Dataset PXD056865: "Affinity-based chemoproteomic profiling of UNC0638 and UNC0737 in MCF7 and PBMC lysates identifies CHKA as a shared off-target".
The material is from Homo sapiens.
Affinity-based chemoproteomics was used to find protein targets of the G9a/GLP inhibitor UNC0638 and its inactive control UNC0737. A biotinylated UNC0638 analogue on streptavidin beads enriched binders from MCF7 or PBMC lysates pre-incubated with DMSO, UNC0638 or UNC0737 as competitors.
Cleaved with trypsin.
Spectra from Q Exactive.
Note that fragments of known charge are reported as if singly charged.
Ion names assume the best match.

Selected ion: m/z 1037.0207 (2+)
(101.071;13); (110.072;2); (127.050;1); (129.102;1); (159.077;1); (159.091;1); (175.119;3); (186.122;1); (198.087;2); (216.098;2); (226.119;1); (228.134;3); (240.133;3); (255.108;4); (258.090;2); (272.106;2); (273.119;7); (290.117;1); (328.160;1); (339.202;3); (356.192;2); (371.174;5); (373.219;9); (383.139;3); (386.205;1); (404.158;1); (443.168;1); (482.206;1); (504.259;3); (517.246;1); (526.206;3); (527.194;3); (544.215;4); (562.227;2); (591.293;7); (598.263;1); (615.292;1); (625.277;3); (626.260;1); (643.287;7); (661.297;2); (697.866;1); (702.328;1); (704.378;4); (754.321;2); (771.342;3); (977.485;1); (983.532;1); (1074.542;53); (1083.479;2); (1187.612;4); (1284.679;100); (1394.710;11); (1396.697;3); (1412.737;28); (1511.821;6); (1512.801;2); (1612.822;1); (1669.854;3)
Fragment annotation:
imm(Q) 101.071
b2-H2O 127.050
internal GT 159.077
y1 175.119
internal SQ-H2O 198.087
internal SQ 216.098
internal QP 226.119
internal VQ 228.134
b3-H2O 255.108
internal PC(+57.02) 258.090
internal MGT-H2O 272.106
b3 273.119
internal MGT 290.117
internal QPI 339.202
y3-NH3 356.192
internal IPC(+57.02) 371.174
y3 373.219
internal GTVQ 386.205
b4 404.158
b5-H2O 443.168
y4 504.259
b6-H2O 544.215
b6 562.227
y5 591.293
b7-H2O 643.287
b7 661.297
y12-H2O(2+) 697.866
internal PC(+57.02)LLSM 702.328
y6 704.378
b8-H2O 771.342
y8 977.485
y9 1074.542
y11 1284.679
y12 1412.737
Call: GSQMGTVQPIPC(+57.02)LLSMPTR 0.99
PTMs: carbamidomethylation on C12 | Formula: C87H149N25O27S3 | Theoretical neutral mass: 2072.0217 Da | Precursor error: +2.5 ppm | Protein match: Constitutive coactivator of PPAR-gamma-like protein 1 (FAM120A, Q9NZB2) | Residues: 520-538 | Neutral mass: 2072.027 Da | Order not fixed by the main ion series: G1-Q3, G5-T6, P9-I10, C12-L13, P17-T18